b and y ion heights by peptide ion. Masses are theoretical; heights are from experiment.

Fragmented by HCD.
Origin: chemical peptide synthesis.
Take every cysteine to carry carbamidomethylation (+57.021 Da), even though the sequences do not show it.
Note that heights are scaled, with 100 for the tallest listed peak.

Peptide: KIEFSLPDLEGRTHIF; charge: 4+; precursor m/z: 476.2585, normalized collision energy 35
166.0863 [35] = y1
242.1863 [5] = b2
244.1380 [1] = y6³⁺
279.1703 [24] = y2
359.7103 [1] = b6²⁺
365.7034 [6] = y6²⁺
371.2289 [14] = b3
395.5401 [62] = y10³⁺
416.2292 [4] = y3
430.2247 [3] = y7²⁺
433.2348 [1] = y11³⁺
462.2455 [4] = y12³⁺
486.7667 [20] = y8²⁺
496.2682 [23] = b13³⁺
511.2683 [7] = y13³⁺
517.2769 [2] = y4
518.2973 [14] = b4
544.2802 [25] = y9²⁺
554.2825 [1] = y14³⁺
592.8066 [100] = y10²⁺
605.3293 [64] = b5
649.3486 [2] = y11²⁺
718.4134 [9] = b6
730.3995 [15] = y6
859.4421 [15] = y7
972.5261 [12] = y8
1087.5531 [11] = y9

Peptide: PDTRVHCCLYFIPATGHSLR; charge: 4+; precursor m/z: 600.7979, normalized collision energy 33
175.1190 [13] = y1
213.0870 [6] = b2
256.6506 [11] = y4²⁺
285.1613 [7] = y5²⁺
288.2030 [3] = y2
335.6852 [12] = y6²⁺
353.6852 [4] = b6²⁺
371.2037 [3] = y7²⁺
375.2350 [16] = y3
419.7301 [70] = y8²⁺
421.2278 [1] = y11³⁺
433.7005 [7] = b7²⁺
470.2358 [2] = b4
476.2722 [5] = y9²⁺
512.2939 [13] = y4
513.7158 [32] = b8²⁺
569.3154 [33] = y5
570.2579 [76] = b9²⁺
631.3380 [2] = y11²⁺
651.7896 [100] = b10²⁺
670.3631 [42] = y6
706.3631 [13] = b6
725.3237 [70] = b11²⁺
741.4002 [27] = y7
768.3773 [4] = y19³⁺
781.8658 [13] = b12²⁺
838.4530 [93] = y8
866.3937 [2] = b7
951.5370 [3] = y9
1139.5084 [2] = b9
1302.5718 [2] = b10
1449.6403 [2] = b11
1562.7242 [1] = b12

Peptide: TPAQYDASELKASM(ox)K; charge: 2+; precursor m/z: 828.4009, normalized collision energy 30
147.1128 [9] = y1
199.1077 [48] = b2
270.1448 [55] = b3
294.1482 [14] = y2
381.1802 [36] = y3
398.2034 [94] = b4
452.2173 [45] = y4
561.2667 [18] = b5
580.3123 [28] = y5
676.2937 [29] = b6
693.3964 [17] = y6
693.8321 [16] = y12²⁺
729.3506 [44] = y13²⁺
747.3308 [21] = b7
777.8771 [100] = y14²⁺
822.4390 [13] = y7
909.4710 [28] = y8
980.5081 [46] = y9
1095.5350 [66] = y10
1258.5984 [64] = y11
1386.6570 [20] = y12
1457.6941 [18] = y13

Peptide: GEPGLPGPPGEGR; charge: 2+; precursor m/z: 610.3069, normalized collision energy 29
175.1190 [1] = y1
187.0713 [2] = b2
232.1404 [1] = y2
284.1241 [2] = b3
306.6586 [3] = y6²⁺
335.1694 [1] = y7²⁺
341.1456 [5] = b4
383.6957 [22] = y8²⁺
418.2045 [1] = y4
440.2378 [3] = y9²⁺
454.2296 [26] = b5
515.2573 [1] = y5
517.2749 [44] = y11²⁺
551.2824 [1] = b6
608.3038 [1] = b7
612.3100 [4] = y6
669.3315 [5] = y7
705.3566 [1] = b8
766.3842 [100] = y8
802.4094 [1] = b9
879.4683 [1] = y9
936.4897 [2] = y10
988.4734 [1] = b11
1033.5425 [3] = y11

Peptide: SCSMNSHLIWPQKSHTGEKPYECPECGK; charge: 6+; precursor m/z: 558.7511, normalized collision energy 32
147.1128 [25] = y1
204.1343 [27] = y2
248.0699 [45] = b2
295.6338 [30] = y5²⁺
335.1020 [4] = b3
364.1649 [64] = y3
375.6491 [5] = y6²⁺
402.6418 [4] = b7²⁺
459.1838 [11] = b8²⁺
493.2075 [28] = y4
564.5766 [9] = y14³⁺
570.2285 [18] = y9²⁺
590.2603 [100] = y5
634.2759 [12] = y10²⁺
636.2856 [14] = y16³⁺
694.3158 [9] = b18³⁺
711.3227 [60] = y18³⁺
727.3079 [7] = y12²⁺
750.2909 [17] = y6
773.3491 [15] = y19³⁺
777.8318 [18] = y13²⁺
846.3613 [8] = y14²⁺
879.3335 [10] = y7
889.8773 [11] = y15²⁺
953.9247 [7] = y16²⁺
1139.4496 [18] = y9

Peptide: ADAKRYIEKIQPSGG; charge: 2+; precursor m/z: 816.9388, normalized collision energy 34
133.0608 [3] = y2
187.0713 [3] = b2
220.0928 [29] = y3
317.1456 [100] = y4
445.2041 [9] = y5
538.2984 [18] = b9²⁺
542.3045 [6] = b5
594.8404 [14] = b10²⁺
658.8697 [33] = b11²⁺
686.3832 [5] = y7
705.3679 [3] = b6
707.3961 [3] = b12²⁺
723.9068 [21] = y13²⁺
818.4519 [8] = b7
947.4945 [20] = b8
1075.5895 [25] = b9
1188.6736 [25] = b10
1316.7321 [50] = b11

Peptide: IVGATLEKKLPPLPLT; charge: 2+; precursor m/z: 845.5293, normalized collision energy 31
120.0655 [1] = y1
213.1598 [23] = b2
233.1496 [9] = y2
270.1812 [21] = b3
330.2024 [100] = y3
341.2183 [9] = b4
442.2660 [9] = b5
443.2864 [4] = y4
540.3392 [5] = y5
555.3501 [5] = b6
575.8633 [4] = b11²⁺
624.3897 [7] = b12²⁺
624.8999 [6] = y11²⁺
637.3920 [90] = y6
675.4238 [4] = y12²⁺
680.9318 [16] = b13²⁺
684.3926 [6] = b7
710.9423 [2] = y13²⁺
729.4581 [11] = b14²⁺
739.4531 [15] = y14²⁺
750.4760 [4] = y7
786.0002 [11] = b15²⁺
788.9872 [6] = y15²⁺
812.4876 [4] = b8
878.5710 [7] = y8
940.5826 [14] = b9
1006.6660 [10] = y9
1053.6666 [41] = b10
1135.7085 [9] = y10
1150.7194 [4] = b11
1247.7722 [4] = b12
1248.7926 [9] = y11
1349.8402 [5] = y12
1360.8562 [21] = b13
1420.8773 [1] = y13
1477.8988 [4] = y14

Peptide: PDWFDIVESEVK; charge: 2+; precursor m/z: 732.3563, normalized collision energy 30
147.1128 [15] = y1
213.0870 [100] = b2
246.1812 [22] = y2
375.2238 [6] = y3
399.1663 [65] = b3
462.2558 [29] = y4
546.2347 [18] = b4
591.2985 [33] = y5
626.3164 [3] = y10²⁺
661.2617 [37] = b5
690.3668 [54] = y6
774.3457 [16] = b6
803.4509 [42] = y7
873.4141 [8] = b7
918.4778 [98] = y8
1002.4567 [5] = b8
1065.5463 [91] = y9
1089.4888 [3] = b9
1218.5314 [4] = b10
1251.6256 [71] = y10
1366.6525 [46] = y11

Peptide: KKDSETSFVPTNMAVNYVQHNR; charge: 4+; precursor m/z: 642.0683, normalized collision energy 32
129.1022 [12] = b2²⁺
175.1190 [7] = y1
257.1972 [2] = b2
289.1619 [9] = y2
372.2242 [2] = b3
388.6929 [2] = b7²⁺
408.7092 [2] = y6²⁺
426.2208 [14] = y3
462.2271 [13] = b8²⁺
465.7307 [2] = y7²⁺
511.7613 [5] = b9²⁺
515.2527 [31] = y13³⁺
550.7834 [9] = y9²⁺
554.2794 [25] = y4
588.2988 [7] = b5
616.3036 [8] = y10²⁺
653.3478 [18] = y5
671.3313 [3] = b18³⁺
673.3251 [18] = y11²⁺
689.3464 [7] = b6
723.8489 [18] = y12²⁺
772.3754 [100] = y13²⁺
776.3785 [9] = b7
816.4111 [13] = y6
821.9095 [5] = y14²⁺
875.4274 [6] = b16²⁺
895.4438 [3] = y15²⁺
923.4469 [37] = b8
930.4540 [34] = y7
1022.5153 [26] = b9
1029.5225 [22] = y8
1100.5596 [19] = y9
1231.6001 [6] = y10
1345.6429 [2] = y11

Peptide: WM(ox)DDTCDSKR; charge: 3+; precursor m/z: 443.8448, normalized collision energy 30
175.1190 [48] = y1
195.6266 [57] = y3²⁺
253.1401 [8] = y4²⁺
303.2139 [18] = y2
333.1554 [24] = y5²⁺
334.1220 [7] = b2
383.6793 [91] = y6²⁺
390.2459 [67] = y3
441.1927 [56] = y7²⁺
498.7062 [89] = y8²⁺
505.2729 [97] = y4
572.2239 [100] = y9²⁺
665.3035 [77] = y5
766.3512 [46] = y6
881.3782 [30] = y7
996.4051 [18] = y8

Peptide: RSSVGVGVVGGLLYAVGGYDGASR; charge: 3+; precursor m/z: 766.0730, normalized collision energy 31
175.1190 [8] = y1
262.1510 [4] = y2
333.1881 [2] = y3
371.7140 [4] = b8²⁺
390.2096 [27] = y4
421.2481 [6] = b9²⁺
441.2092 [2] = y9²⁺
449.7589 [8] = b10²⁺
478.2696 [15] = b11²⁺
505.2365 [8] = y5
534.8116 [20] = b12²⁺
586.3307 [5] = b6
591.3537 [14] = b13²⁺
643.3522 [7] = b7
668.2998 [8] = y6
672.8853 [4] = b14²⁺
708.4039 [3] = b15²⁺
725.3213 [31] = y7
742.4206 [17] = b8
782.3428 [100] = y8
841.4890 [8] = b9
881.4112 [43] = y9
898.5105 [5] = b10
905.4783 [3] = y19²⁺
952.4483 [31] = y10
955.5320 [39] = b11
1068.6160 [35] = b12
1115.5116 [33] = y11
1181.7001 [21] = b13
1228.5957 [8] = y12
1344.7634 [4] = b14
1415.8005 [7] = b15

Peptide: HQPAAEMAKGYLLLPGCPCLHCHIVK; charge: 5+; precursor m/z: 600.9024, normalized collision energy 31
147.1128 [20] = y1
246.1812 [13] = y2
266.1248 [52] = b2
359.2653 [3] = y3
434.2146 [4] = b4
493.2336 [57] = y12³⁺
505.2518 [5] = b5
511.2478 [5] = b10²⁺
533.7679 [6] = y8²⁺
582.2943 [23] = y9²⁺
592.7795 [22] = b11²⁺
634.2944 [11] = b6
649.3215 [30] = b12²⁺
656.3549 [7] = y5
662.3096 [13] = y10²⁺
690.8203 [13] = y11²⁺
705.8635 [32] = b13²⁺
739.3467 [100] = y12²⁺
765.3348 [7] = b7
793.4138 [10] = y6
795.8887 [6] = y13²⁺
836.3719 [17] = b8
852.4308 [6] = y14²⁺
964.4669 [6] = b9
1163.5812 [12] = y9

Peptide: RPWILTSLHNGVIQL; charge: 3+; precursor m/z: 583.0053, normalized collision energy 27
132.1019 [14] = y1
260.1605 [7] = y2
552.8193 [4] = b9²⁺
553.3245 [5] = b4
609.8408 [7] = b10²⁺
638.3515 [30] = b11²⁺
687.8857 [100] = b12²⁺
744.4277 [55] = b13²⁺
808.4570 [33] = b14²⁺
1104.6312 [3] = b9